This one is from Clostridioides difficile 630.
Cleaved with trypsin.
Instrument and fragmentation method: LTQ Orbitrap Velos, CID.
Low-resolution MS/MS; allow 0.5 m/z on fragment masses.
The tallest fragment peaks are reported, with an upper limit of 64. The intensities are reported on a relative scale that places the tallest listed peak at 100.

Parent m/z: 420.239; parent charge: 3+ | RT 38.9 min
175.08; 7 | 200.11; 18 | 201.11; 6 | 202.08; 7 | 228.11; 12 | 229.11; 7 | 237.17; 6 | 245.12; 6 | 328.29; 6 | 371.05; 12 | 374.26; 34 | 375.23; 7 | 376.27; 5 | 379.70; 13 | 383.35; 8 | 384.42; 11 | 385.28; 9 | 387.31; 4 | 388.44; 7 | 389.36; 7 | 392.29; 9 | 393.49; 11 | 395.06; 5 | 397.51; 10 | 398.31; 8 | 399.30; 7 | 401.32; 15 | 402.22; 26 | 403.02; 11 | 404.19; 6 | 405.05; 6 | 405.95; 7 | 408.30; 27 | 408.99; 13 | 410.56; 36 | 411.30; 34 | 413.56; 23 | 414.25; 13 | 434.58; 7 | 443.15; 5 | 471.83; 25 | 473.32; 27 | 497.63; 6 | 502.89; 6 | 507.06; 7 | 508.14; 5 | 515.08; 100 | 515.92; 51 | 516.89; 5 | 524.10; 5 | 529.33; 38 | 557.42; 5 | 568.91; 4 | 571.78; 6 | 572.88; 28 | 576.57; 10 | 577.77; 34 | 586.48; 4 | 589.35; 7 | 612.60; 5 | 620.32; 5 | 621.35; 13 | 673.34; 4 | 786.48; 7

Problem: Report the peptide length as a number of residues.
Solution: Number of residues: 11.

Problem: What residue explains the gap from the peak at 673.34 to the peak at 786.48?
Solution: With a residue mass of 113.08, leucine or isoleucine (L/I) matches the gap of 113.14.

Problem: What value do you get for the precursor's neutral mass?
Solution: 1257.695 Da, from (m/z − 1.00728) × 3.

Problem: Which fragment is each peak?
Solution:
  374.26 y3
  473.32 y4
  586.48 y5
  471.83 y8²⁺
  529.33 y9²⁺
  572.88 y10²⁺
  202.08 b2
  673.34 b6
  786.48 b7
  402.22 a4
  414.25 parent-H2O³⁺
  375.23 y3 M+1

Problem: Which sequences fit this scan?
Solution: {"NSDIKDIVINK": "95%"}

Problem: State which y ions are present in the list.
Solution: y3, y4, y5, y8, y9 and y10.

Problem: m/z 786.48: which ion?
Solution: At m/z 786.48: b7, corresponding to the first 7 residues (NSDIKDI), charge 1+.